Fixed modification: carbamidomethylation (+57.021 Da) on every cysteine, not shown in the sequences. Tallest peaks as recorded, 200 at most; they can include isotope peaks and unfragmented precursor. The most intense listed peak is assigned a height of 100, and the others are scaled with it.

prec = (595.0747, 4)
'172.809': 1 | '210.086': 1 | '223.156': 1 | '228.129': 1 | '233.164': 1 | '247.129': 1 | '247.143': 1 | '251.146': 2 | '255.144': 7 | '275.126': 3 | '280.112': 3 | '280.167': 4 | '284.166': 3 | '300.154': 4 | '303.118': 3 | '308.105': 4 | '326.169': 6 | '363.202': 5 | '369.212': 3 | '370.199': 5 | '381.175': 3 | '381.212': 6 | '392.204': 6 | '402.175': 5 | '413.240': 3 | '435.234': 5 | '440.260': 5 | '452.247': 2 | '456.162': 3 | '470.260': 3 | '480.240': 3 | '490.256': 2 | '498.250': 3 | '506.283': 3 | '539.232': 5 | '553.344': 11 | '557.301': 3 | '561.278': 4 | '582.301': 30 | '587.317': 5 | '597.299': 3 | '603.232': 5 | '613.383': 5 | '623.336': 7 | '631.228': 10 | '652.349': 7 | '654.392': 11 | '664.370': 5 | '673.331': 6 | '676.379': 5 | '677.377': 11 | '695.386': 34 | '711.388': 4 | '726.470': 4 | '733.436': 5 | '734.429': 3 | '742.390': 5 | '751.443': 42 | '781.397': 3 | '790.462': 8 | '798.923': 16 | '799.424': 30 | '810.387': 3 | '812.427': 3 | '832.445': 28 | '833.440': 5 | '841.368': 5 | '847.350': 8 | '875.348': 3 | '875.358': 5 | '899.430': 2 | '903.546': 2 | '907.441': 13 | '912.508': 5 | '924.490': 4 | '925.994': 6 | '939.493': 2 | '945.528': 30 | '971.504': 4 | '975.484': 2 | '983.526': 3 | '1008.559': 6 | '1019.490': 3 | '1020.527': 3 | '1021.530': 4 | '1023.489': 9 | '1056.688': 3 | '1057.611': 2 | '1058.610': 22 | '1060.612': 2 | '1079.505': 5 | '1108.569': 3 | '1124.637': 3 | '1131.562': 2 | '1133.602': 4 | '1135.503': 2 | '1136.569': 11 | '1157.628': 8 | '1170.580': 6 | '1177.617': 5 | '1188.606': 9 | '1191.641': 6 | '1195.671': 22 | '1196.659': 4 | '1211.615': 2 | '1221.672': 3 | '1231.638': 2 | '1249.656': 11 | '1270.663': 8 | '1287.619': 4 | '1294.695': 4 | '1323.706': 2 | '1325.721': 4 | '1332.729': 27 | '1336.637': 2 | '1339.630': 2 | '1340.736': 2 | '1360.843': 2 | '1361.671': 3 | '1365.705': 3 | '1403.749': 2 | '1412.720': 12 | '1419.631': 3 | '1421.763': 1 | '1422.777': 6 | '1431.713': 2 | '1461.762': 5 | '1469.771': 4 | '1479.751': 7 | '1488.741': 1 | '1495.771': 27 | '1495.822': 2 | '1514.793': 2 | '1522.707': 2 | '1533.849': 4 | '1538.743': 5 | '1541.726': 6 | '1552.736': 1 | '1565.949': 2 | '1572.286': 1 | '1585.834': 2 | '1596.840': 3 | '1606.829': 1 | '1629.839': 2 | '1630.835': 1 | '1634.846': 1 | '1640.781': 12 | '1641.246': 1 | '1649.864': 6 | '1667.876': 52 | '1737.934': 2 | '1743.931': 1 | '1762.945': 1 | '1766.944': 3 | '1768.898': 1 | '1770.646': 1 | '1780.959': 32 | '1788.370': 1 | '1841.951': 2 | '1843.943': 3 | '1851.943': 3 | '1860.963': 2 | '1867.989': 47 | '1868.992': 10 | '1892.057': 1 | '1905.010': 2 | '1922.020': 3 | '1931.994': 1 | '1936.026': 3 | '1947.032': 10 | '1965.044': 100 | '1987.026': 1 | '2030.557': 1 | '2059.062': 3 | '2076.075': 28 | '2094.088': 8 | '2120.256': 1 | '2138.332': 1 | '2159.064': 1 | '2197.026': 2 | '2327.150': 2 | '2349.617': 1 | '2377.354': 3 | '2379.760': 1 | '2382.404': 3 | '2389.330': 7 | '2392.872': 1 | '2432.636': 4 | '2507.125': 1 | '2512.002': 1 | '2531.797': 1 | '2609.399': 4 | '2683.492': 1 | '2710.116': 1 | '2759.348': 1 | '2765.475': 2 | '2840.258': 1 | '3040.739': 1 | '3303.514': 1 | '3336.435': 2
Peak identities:
* 435.23 = y3 +YPR
* 582.30 = y4 +F
* 695.39 = y5 +L
* 832.45 = y6 +H
* 945.53 = y7 +I
* 1058.61 = y8 +I
* 1195.67 = y9 +H
* 1332.73 = y10 +H
* 1596.84 = y12 +TY
* 798.92 = y12 2+
* 1667.88 = y13 +A
* 1780.96 = y14 +L
* 1867.99 = y15 +S
* 623.34 = y15 3+
* 1965.04 = y16 +P
* 2094.09 = y17 +E
* 413.24 = b4
* 255.14 = y2-NH3
* 1649.86 = y13-H2O
* 1762.95 = y14-H2O
* 925.99 = y15-NH3 2+
* 1947.03 = y16-H2O
* 2076.08 = y17-H2O
* 247.13 = internal-HH-CO
* 275.13 = internal-HH
* 300.15 = internal-GIE
* 369.21 = internal-PSLA
* 402.18 = internal-TYH
* 470.26 = internal-PSLAT
* 539.23 = internal-TYHH
* 561.28 = internal-HLFY
* 799.42 = y12 2+ iso1
* 1868.99 = y15 iso1
Top hit: IGIEPSLATYHHIIHLFYPR (0.99)
PTMs: none
Formula: C114H169N29O27
Calculated mass: 2376.2743 Da
Share of listed intensity explained: 47%
Bond coverage: 14 of 19
Observed mass: 2376.270 Da
Peptide ends: one end was not made by the enzyme

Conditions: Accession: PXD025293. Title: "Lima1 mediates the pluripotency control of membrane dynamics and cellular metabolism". Species of origin: Mus musculus. Sample conditions: treatment: proximity-dependent biotinylation of Lima1 interactors; extract: anti-biotin antibody enrichment of biotinylated peptides. Digestion of the proteins employed trypsin. The peptides were measured on timsTOF Pro. Fragments with a clear isotope pattern were recalculated as singly charged ions.